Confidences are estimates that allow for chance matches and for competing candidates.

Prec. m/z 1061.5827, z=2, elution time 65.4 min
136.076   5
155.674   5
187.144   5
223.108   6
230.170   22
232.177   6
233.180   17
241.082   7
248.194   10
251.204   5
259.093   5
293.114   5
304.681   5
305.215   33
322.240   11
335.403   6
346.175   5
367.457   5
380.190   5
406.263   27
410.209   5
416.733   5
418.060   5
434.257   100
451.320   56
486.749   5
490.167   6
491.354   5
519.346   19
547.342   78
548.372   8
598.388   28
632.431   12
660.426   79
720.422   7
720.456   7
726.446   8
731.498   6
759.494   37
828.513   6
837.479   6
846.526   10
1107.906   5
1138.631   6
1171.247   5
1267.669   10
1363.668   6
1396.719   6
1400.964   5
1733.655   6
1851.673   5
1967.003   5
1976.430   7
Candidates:
1. (tmtpro)-ELLVSYEEEQFK(tmtpro) - 99%
PTMs: a TMTpro tag on the N-terminus and a TMTpro tag on K12
Calculated monoisotopic mass: 2121.1491 Da
Precursor mass error: +0.8 ppm
Share of listed intensity explained: 73%
Cleavages seen: 10 of 11
Order not fixed by the main ion series: Y6-E7
Fragment annotation: 136.076 imm Y, 241.082 internal-EE-H2O, 259.093 internal-EE, 293.114 internal-YE, 305.215 tag ion, 406.263 a1, 434.257 b1, 451.320 y1, 519.346 a2, 547.342 b2, 598.388 y2, 632.431 a3, 660.426 b3, 726.446 y3, 731.498 a4, 759.494 b4, 828.513 b5-H2O, 837.479 y4-H2O, 846.526 b5, 1138.631 b7, 1267.669 b8, 1363.668 y8, 1396.719 b9

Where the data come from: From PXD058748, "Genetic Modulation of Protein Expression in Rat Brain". The sample was prepared from Rattus norvegicus. Sample conditions: material: whole brain. Digest: trypsin. Spectra from Orbitrap Fusion, fragmentation method HCD.